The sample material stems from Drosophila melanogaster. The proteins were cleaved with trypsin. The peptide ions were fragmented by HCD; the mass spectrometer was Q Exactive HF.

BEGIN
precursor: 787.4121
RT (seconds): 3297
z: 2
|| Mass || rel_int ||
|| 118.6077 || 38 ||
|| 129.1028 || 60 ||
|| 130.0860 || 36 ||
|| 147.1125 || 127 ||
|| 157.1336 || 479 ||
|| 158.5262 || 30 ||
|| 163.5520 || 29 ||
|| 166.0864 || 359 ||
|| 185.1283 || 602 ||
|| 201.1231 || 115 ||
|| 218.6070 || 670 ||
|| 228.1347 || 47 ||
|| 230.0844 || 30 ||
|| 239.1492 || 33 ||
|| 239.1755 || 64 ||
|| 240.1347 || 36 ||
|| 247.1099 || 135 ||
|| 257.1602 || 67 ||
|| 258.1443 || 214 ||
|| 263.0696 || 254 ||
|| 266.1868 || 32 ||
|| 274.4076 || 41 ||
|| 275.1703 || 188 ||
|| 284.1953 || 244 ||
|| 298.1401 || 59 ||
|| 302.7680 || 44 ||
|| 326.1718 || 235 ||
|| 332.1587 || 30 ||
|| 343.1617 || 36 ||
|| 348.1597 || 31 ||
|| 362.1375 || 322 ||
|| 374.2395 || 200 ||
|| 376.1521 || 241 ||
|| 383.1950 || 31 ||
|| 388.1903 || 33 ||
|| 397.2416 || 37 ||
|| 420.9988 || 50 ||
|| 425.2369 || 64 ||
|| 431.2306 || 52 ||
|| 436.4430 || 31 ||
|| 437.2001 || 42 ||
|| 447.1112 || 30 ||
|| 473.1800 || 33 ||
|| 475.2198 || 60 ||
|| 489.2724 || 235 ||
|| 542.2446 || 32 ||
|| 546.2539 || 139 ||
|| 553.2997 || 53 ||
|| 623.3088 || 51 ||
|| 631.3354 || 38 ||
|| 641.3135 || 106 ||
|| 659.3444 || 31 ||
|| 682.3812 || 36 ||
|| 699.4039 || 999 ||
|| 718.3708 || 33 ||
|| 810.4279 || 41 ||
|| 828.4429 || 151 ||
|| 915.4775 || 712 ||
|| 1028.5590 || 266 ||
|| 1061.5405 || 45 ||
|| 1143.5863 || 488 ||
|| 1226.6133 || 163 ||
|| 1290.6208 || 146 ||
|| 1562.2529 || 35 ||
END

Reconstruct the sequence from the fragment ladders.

Precursor neutral mass is 1572.810 Da (m/z 787.4121, charge state 2+).

y fragments, read from the C-terminus, starting with one water and one proton (19.018):
y1 147.1125: +128.0947 = K
y2 275.1703: +128.0578 = Q
y3 374.2395: +99.0692 = V
y(n) 699.4039: +325.1644 = a gap that this step does not resolve
y(n) 828.4429: +129.0390 = E
y(n) 915.4775: +87.0346 = S
y(n) 1028.5590: +113.0815 = L/I
y(n) 1143.5863: +115.0273 = D
y(n) 1290.6208: +147.0345 = M(+15.99)
Last y ion to MH+: 283.20 = a gap that this step does not resolve

b ladder, starting at 1.007 for a proton, read from the N-terminus:
b2 185.1283: +184.1210 = a gap that could be A + L/I
b3 284.1953: +99.0670 = V
b4 431.2306: +147.0353 = M(+15.99)
b5 546.2539: +115.0233 = D
b6 659.3444: +113.0905 = L/I

Reading, N- to C-terminus: [184.1210]VM(ox)DLSE[325.1644]VQK (unresolved stretches are given as masses). L is written for L/I.

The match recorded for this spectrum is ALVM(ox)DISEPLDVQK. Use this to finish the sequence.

184.1210 Da is AL, whose residues add up to 184.121.
325.1644 Da is PLD, whose residues add up to 325.164.
Its calculated mass is 1572.807 Da, and the precursor gives 1572.810.

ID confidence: firm, 99%
Annotated peaks: [(129.1028, "y1-H2O"), (130.0860, "y1-NH3"), (147.1125, "y1"), (157.1336, "a2"), (185.1283, "b2"), (201.1231, "internal IS"), (228.1347, "internal VQ"), (247.1099, "internal VM(ox)"), (257.1602, "y2-H2O"), (258.1443, "y2-NH3"), (263.0696, "internal M(ox)D"), (266.1868, "b3-H2O"), (275.1703, "y2"), (284.1953, "b3"), (326.1718, "internal PLD"), (343.1617, "internal DVQ"), (362.1375, "internal VM(ox)D"), (374.2395, "y3"), (376.1521, "internal M(ox)DI"), (425.2369, "internal PLDV"), (431.2306, "b4"), (475.2198, "internal LVM(ox)D"), (546.2539, "b5"), (553.2997, "internal PLDVQ"), (659.3444, "b6"), (682.3812, "y6-NH3"), (699.4039, "y6"), (810.4279, "y7-H2O"), (828.4429, "y7"), (915.4775, "y8"), (1028.5590, "y9"), (1143.5863, "y10"), (1290.6208, "y11")]